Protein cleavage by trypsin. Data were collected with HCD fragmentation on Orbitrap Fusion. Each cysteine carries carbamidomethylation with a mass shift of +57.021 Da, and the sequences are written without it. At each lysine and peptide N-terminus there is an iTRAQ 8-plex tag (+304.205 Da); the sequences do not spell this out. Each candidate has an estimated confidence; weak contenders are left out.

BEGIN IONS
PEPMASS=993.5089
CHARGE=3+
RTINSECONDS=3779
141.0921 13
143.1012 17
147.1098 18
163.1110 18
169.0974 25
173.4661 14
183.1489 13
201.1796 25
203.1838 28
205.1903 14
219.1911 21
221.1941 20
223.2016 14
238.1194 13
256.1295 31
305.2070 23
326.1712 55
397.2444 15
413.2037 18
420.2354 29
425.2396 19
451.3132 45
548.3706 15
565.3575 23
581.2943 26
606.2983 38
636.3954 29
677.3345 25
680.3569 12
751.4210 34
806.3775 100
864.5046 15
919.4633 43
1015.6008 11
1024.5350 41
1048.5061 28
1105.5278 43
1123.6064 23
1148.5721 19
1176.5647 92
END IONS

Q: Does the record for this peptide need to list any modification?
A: No, there is none to report.

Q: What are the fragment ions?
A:
451.3132 → y1 +K
565.3575 → y2 +N
636.3954 → y3 +A
751.4210 → y4 +D
864.5046 → y5 +L
1024.5350 → y6 +C
1123.6064 → y7 +V
420.2354 → b1 +D
606.2983 → b3 +AD
677.3345 → b4 +A
806.3775 → b5 +E
919.4633 → b6 +I
1048.5061 → b7 +E
1105.5278 → b8 +G
1176.5647 → b9 +A
1148.5721 → a9
169.0974 → int. AP
238.1194 → int. PAS-H2O
256.1295 → int. PAS
326.1712 → int. PLD
413.2037 → int. SPLD
425.2396 → int. PLDV
581.2943 → int. PASPLD

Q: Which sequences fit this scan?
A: DADAEIEGAPASPLDVVCLDANK (confident, 99%)

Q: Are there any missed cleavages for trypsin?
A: Missed cleavages: none.

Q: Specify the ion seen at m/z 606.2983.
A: m/z 606.2983: b3, the first 3 residues (DAD), charge 1+.

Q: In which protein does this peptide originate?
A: Myomesin-1 (MYOM1, A0A480KXA1), residues 469 to 491; the same sequence is also encoded elsewhere (other genes: 2).